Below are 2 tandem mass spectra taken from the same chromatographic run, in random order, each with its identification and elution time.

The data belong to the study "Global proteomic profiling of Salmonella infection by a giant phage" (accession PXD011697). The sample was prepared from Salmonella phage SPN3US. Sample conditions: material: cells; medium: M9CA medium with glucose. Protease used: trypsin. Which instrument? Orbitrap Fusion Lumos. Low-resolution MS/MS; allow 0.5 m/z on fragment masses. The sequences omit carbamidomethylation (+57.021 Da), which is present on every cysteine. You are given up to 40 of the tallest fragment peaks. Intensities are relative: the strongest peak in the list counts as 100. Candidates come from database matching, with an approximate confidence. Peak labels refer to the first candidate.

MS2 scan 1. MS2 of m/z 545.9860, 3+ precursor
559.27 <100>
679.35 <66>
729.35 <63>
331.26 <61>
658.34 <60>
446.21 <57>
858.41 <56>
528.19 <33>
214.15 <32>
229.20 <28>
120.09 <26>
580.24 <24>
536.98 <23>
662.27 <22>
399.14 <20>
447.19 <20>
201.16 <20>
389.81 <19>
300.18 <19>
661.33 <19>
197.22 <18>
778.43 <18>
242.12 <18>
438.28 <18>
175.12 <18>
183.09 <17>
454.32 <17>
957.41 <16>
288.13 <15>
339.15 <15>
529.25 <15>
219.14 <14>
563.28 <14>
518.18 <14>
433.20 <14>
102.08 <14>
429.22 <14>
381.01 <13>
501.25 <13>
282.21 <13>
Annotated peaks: y1 (175.12); a2 (214.15); b2 (242.12); y3 (331.26); b3 (339.15); b8^2 (389.81); y4 (446.21); y4 M+1 (447.19); b9^2 (454.32); y5 (559.27); b6-NH3 (563.28); b6 (580.24); y6 (658.34); b7-H2O (661.33); b7-NH3 (662.27); b7 (679.35); y7 (729.35); b8 (778.43); y8 (858.41); y9 (957.41)
Top candidate: QLPIAGVVEAVIDGVR, 99%
Elution time: 120.2 minutes

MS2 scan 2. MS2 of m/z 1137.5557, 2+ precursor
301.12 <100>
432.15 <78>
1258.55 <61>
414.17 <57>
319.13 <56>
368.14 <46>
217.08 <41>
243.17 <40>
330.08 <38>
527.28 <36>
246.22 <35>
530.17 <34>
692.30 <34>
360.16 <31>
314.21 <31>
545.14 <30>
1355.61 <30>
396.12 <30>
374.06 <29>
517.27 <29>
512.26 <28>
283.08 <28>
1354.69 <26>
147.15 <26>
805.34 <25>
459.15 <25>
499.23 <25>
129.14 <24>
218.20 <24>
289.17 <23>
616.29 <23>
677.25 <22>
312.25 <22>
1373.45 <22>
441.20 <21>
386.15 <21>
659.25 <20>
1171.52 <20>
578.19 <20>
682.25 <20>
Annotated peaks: y1-H2O (129.14); y1 (147.15); y3 (289.17); b2-H2O (301.12); b2 (319.13); y4 (360.16); b3-H2O (414.17); b3 (432.15); a4 (517.27); b4-H2O (527.28); b4 (545.14); y6 (578.19); b5 (616.29); y7 (692.30); y8 (805.34); y12 (1258.55); y13 (1373.45)
Top candidate: (+42.01)-EM(+15.99)LIADGIDPNELLNSMAAAK, 85%
Elution time: 101.3 minutes